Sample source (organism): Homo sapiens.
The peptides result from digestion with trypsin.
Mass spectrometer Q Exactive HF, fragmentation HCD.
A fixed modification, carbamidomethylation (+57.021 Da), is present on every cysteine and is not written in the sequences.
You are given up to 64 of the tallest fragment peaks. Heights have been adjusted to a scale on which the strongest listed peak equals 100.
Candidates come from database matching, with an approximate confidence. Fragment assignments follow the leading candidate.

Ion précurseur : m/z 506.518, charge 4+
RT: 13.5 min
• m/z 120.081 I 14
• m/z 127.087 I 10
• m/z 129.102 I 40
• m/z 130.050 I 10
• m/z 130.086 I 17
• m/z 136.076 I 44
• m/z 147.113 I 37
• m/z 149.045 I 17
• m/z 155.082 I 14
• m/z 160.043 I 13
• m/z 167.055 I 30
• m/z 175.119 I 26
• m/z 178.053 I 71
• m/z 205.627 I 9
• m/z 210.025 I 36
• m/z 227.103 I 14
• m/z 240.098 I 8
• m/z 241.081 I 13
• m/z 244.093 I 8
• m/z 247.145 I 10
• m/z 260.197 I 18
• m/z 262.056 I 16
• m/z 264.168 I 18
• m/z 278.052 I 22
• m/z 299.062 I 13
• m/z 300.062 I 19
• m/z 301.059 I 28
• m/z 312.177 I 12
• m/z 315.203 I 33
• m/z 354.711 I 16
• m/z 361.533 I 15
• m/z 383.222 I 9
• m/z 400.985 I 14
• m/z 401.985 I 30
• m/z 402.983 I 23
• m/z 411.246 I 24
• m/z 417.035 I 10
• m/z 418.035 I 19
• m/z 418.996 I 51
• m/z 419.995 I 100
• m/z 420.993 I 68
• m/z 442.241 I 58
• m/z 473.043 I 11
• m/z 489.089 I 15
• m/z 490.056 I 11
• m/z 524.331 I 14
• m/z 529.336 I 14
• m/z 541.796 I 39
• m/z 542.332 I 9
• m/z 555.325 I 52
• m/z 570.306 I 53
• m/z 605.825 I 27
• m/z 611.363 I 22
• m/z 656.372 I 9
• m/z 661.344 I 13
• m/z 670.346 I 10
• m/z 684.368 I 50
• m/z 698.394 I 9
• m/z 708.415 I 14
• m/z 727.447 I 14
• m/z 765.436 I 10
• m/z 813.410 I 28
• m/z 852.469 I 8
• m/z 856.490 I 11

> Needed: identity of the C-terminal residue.
K = lysine.

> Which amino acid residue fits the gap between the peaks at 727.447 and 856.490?
The residue mass of glutamate (E) is 129.043, which matches the gap of 129.043.

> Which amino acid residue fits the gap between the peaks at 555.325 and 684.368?
A gap of 129.043 fits glutamate (E), residue mass 129.043.

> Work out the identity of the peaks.
147.11: y1 | 315.20: y3 | 542.33: y6 | 727.45: y8 | 856.49: y9 | 541.80: y11^2 | 361.53: y11^3 | 570.31: y12^2 | 605.83: y13^2 | 670.35: y14^2 | 442.24: b4 | 555.33: b5 | 684.37: b6 | 813.41: b7 | 129.10: y1-18 | 130.09: y1-17 | 661.34: y14-18^2 | 127.09: b2-17^2 | 656.37: a6

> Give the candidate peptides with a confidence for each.
  IRGDLEEAGPEEGKGGLPAK (confidence 0.99)

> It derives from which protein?
Wee1-like protein kinase 2 (WEE2, P0C1S8), residues 176 to 195.

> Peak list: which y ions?
y1, y3, y6, y8, y9, y11, y12, y13 and y14.

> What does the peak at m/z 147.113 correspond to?
You are looking at y1 at m/z 147.113, which corresponds to the last residue (K), charge 1+.